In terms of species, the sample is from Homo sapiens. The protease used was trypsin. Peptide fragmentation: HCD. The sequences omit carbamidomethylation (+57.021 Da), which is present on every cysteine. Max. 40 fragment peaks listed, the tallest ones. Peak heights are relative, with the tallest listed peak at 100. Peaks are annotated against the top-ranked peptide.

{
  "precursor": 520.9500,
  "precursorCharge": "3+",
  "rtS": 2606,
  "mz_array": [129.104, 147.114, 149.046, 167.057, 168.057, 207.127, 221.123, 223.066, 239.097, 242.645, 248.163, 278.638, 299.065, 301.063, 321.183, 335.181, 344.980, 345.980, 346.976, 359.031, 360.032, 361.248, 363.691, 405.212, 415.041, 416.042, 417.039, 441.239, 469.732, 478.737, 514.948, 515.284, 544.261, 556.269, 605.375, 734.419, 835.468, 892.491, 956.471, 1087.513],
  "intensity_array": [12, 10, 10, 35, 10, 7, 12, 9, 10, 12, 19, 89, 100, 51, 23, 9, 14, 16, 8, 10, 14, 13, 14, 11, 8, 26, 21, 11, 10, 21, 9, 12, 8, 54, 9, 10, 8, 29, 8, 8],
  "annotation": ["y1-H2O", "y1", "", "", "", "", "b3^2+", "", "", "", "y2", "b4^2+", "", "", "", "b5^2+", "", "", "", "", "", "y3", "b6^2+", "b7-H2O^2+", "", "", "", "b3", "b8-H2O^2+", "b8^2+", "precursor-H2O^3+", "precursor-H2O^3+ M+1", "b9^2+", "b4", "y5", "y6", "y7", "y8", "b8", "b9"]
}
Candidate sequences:
1. RFHDIGTEMIITK - very high, 99%
Modifications: none; Chemical formula: C69H113N19O20S; Precursor error: +9.7 ppm; Explained intensity: 50%; Observed mass: 1559.828 Da